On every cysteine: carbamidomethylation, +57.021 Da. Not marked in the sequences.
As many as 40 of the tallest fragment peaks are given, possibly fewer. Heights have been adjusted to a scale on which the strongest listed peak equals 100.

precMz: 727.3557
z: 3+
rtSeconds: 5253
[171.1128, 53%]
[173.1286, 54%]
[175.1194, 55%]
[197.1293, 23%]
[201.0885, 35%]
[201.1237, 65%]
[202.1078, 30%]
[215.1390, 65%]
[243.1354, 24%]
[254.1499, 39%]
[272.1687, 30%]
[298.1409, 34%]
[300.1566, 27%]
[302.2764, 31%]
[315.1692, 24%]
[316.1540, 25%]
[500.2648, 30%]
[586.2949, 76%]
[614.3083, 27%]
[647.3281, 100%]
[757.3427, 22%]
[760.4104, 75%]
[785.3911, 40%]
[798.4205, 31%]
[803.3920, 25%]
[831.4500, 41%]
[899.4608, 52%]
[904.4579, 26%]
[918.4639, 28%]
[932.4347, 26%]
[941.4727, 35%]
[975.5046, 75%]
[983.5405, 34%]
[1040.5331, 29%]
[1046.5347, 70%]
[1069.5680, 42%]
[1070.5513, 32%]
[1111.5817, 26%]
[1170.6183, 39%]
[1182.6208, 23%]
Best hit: EIAEAGADMFVAGSAIFNNPR
P(correct): 99%
Other contenders: none in contention
Elemental formula: C95H146N26O31S
Calculated mass: 2179.0368 Da
Error: +3.9 ppm
Bond coverage: 10 of 20
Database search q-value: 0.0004
Observed mass: 2179.045 Da
Assignments:
m/z 175.1194: y1 +R
m/z 272.1687: y2 +P
m/z 500.2648: y4 +NN
m/z 647.3281: y5 +F
m/z 760.4104: y6 +I
m/z 831.4500: y7 +A
m/z 975.5046: y9 +GS
m/z 1046.5347: y10 +A
m/z 243.1354: b2 +EI
m/z 757.3427: b8
m/z 215.1390: a2
m/z 315.1692: int(VAGS)
Probable second peptide in the scan: VALTGLTIAEYFR (2+), giving b2 171.1128, y6 798.4205, y7 899.4608, y9 1069.5680, y10 1170.6183

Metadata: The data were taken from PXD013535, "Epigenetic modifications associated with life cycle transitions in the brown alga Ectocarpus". The sample derives from Ectocarpus siliculosus. Sample conditions: strain: Ec32; material: histones from isolated nuclei; extract: acid-extracted histones, SDS-PAGE gel band, protease digest. The peptides come from proteins digested with trypsin. Fragment spectra were generated by HCD and measured on Q Exactive HF-X.